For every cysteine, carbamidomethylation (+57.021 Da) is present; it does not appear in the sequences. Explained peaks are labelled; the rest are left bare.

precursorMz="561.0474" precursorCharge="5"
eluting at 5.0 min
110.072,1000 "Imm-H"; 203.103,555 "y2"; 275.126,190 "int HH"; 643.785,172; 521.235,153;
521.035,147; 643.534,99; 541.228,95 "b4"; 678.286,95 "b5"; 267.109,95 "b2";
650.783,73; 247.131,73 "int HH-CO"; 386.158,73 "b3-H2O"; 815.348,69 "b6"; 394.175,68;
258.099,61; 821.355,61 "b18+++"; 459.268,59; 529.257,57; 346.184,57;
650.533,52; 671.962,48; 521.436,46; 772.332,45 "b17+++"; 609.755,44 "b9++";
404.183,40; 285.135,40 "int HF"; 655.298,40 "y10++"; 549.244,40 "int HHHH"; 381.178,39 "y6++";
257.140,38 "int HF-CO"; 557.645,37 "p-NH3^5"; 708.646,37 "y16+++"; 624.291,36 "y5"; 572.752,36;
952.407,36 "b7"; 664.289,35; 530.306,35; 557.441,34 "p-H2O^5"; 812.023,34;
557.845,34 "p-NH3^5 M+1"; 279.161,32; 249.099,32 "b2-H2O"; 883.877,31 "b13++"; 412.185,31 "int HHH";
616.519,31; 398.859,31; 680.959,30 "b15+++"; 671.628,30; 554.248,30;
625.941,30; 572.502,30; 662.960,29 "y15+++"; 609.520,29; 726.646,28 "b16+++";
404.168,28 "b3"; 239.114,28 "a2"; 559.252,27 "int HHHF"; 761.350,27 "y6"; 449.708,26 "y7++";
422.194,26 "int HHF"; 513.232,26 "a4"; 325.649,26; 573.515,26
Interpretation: HEHHHHHEHHHHHHHHHFHPS (99%)
PTMs: none | Calculated mass: 2800.1915 Da | Matched intensity: 67% | Taxon: Homo sapiens | Stretches of unproven order: H1-E2, E8-H9, P20-S21

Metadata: Organism(s): Homo sapiens. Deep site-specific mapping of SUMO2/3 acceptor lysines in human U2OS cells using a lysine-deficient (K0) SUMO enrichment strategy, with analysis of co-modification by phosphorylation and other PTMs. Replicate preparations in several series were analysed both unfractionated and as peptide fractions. The sample: strain: U2OS; material: cells; method: Q Exactive HF; fraction: F2. Fragmentation type: HCD.